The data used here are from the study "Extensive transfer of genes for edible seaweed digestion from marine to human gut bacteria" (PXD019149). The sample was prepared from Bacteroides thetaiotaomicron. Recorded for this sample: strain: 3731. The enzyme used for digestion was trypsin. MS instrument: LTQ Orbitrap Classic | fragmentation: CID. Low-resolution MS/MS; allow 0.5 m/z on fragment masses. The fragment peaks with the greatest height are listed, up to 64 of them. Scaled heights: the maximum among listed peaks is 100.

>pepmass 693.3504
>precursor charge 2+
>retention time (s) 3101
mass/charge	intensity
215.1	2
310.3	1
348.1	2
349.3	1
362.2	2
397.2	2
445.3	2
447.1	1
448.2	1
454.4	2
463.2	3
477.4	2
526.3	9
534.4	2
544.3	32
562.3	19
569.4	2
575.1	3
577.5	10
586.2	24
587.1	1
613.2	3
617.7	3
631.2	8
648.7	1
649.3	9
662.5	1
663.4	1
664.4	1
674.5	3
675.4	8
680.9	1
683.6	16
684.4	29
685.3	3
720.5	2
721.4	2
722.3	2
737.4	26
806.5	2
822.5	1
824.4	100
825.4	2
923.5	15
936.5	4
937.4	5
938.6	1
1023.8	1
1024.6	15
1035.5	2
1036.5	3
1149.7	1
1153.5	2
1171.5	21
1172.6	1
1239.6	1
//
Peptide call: TLFTVSPADGSYK
Posterior probability: 0.99
Molecular formula: C63H96N14O21
Theoretical neutral mass: 1384.6874 Da
Precursor error: -0.9 ppm
Intensity explained: 77%
Neutral mass: 1384.686 Da
Order not shown by the fragments: T1-L2, P7-G10, S11-K13
Assignments: b3 at 362.2, y3 at 397.2, b4 at 463.2, b5-H2O at 544.3, b5 at 562.3, y11-H2O²⁺ at 577.5, y11²⁺ at 586.2, b6-H2O at 631.2, b6 at 649.3, p-H2O²⁺ at 684.4, y7-NH3 at 720.5, y7 at 737.4, y8-H2O at 806.5, y8 at 824.4, y8 iso1 at 825.4, y9 at 923.5, y10 at 1024.6, y11 at 1171.5, y11 iso1 at 1172.6